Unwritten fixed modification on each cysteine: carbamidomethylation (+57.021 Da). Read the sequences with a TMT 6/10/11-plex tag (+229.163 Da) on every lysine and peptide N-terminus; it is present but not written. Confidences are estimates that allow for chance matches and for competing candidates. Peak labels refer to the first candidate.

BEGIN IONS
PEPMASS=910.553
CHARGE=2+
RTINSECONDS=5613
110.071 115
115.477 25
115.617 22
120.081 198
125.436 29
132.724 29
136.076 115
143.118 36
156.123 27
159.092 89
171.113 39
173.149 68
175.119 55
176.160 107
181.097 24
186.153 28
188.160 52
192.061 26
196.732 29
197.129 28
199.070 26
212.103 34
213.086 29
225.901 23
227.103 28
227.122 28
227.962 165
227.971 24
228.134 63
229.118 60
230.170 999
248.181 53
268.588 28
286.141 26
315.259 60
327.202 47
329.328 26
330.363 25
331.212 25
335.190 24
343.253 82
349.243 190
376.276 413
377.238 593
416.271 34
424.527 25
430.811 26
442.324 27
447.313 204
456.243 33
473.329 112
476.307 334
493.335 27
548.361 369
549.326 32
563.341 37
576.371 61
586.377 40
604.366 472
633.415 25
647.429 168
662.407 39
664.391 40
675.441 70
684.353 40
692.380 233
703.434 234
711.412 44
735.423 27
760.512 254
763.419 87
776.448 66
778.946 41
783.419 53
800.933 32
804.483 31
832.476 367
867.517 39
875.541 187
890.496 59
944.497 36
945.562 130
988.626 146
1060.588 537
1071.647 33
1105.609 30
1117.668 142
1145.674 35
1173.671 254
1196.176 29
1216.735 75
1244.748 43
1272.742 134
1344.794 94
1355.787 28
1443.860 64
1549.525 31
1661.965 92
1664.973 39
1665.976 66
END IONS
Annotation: y(1) at 376.276, y(2) at 447.313, y(3) at 548.361, y(4) at 647.429, y(5) at 760.512, y(6) at 875.541, y(7) at 988.626, y(8) at 1117.668, y(9) at 1216.735, y(10) at 1344.794, y(11) at 1443.860, b(1) at 377.238, b(2) at 476.307, b(3) at 604.366, b(4) at 703.434, b(5) at 832.476, b(6) at 945.562, b(7) at 1060.588, b(8) at 1173.671, b(9) at 1272.742, y(10)-NH3++ at 664.391, b(10)-H2O at 1355.787, a(1) at 349.243, a(3) at 576.371, a(4) at 675.441, a(5) at 804.483, a(8) at 1145.674, a(9) at 1244.748, internal VQ at 228.134, internal VE at 229.118, internal VQV at 327.202, internal VQVE at 456.243, immonium F at 120.081, tag ion at 230.170
Best candidate: FVQVEIDLVTAK
Probability correct: 0.99
Modified residues: only the fixed ones | Molecular formula: C79[13C]8H144N16[15N]2O23 | Bond coverage: 11 of 11 | Neutral mass: 1819.091 Da | Order not fixed by the main ion series: none

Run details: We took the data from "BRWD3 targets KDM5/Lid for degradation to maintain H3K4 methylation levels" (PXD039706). The specimen is from Drosophila melanogaster. Experimental condition: material: embryos; time: 18-24 h after egg laying; extract: anti-HA immunoprecipitation; mixed conditions: BRWD3-HA IP and Oregon-R control IP, 3 replicates each. For digestion, trypsin was used. Setup: Orbitrap Fusion, HCD.